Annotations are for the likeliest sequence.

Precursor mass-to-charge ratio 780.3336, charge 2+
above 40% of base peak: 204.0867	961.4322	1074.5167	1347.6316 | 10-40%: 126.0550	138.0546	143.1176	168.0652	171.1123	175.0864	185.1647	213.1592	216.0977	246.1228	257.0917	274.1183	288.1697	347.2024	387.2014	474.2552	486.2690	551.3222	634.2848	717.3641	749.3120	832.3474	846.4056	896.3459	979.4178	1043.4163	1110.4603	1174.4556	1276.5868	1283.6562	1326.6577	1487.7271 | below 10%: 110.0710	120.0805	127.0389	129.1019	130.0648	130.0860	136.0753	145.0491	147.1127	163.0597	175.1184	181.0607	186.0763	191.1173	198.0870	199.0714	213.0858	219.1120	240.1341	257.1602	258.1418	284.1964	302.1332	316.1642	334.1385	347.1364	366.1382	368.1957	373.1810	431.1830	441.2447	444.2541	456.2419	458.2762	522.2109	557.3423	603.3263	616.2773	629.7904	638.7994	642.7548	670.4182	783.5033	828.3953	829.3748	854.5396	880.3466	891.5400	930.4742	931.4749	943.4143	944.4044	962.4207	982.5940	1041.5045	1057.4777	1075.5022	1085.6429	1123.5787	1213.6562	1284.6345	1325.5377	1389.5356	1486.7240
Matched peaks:
120.0805	F immonium
129.1019	y1-H2O
130.0860	y1-NH3
143.1176	a2
147.1127	y1
171.1123	b2
240.1341	b3-H2O
258.1418	b3
368.1957	b4-H2O
456.2419	y4-H2O
474.2552	y4
522.2109	y8++
616.2773	y5-H2O
634.2848	y5
642.7548	y10-H2O++
749.3120	y6
832.3474	y7-CH4SO
896.3459	y7
979.4178	y8-CH4SO
1043.4163	y8
1110.4603	y9-CH4SO
1174.4556	y9
1325.5377	y11-CH4SO
1389.5356	y11
Putative IDs:
- GISQMFM[Oxidation]DC[Carbamidomethyl]PTEK (confidence 99%)
Modifications: oxidation on M7 and carbamidomethylation on C9
Formula: C64H102N16O23S3
Precursor mass error: +3.9 ppm
Protein match: RNA helicase (SMACR_03227, A0A8S8ZZ79)
Residues whose order the peaks leave open: G1-I2, P10-E12

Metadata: The material is from Sordaria macrospora. Sample conditions: strain: R19027 (wild type); genotype: wild type; genome: PRJNA391581; material: mycelium; time: 7 days; medium: BMM liquid medium; method: trypsin digestion, pH 8. Proteolysis: trypsin.